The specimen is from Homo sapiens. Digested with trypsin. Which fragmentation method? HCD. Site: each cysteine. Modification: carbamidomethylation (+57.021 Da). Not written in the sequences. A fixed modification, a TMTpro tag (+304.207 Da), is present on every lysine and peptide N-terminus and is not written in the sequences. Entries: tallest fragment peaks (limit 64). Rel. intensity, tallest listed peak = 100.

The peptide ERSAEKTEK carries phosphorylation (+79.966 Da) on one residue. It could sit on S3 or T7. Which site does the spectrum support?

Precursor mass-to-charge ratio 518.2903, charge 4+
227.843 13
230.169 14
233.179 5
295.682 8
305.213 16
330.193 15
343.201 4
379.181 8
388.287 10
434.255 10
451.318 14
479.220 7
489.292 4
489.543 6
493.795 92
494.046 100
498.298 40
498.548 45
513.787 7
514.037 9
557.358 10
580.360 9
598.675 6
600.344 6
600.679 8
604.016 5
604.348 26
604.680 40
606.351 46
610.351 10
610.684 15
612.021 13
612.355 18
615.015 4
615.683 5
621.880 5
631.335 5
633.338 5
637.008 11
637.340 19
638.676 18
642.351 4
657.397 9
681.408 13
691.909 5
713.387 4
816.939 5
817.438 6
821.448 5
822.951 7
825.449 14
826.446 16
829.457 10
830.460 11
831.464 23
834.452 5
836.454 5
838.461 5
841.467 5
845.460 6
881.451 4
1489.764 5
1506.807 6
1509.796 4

Take y4^2+ at 557.358, y6^2+ at 657.397 and y3 at 681.408: this evidence fits S3 and not T7. site: S3 | peptide: ERS[Phospho]AEKTEK.

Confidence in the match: firm, 99%
Peak annotations: 295.682 b2^2+ | 305.213 intact tag | 330.193 b3-H3PO4^2+ | 379.181 b3^2+ | 434.255 b1 | 451.318 y1 | 479.220 b5^2+ | 493.795 p-H3PO4^4+ | 494.046 p-H3PO4^4+ isotope | 513.787 p-H2O^4+ | 514.037 p-NH3^4+ | 557.358 y4^2+ | 580.360 y2 | 621.880 y5^2+ | 657.397 y6^2+ | 681.408 y3 | 691.909 y7-H3PO4^2+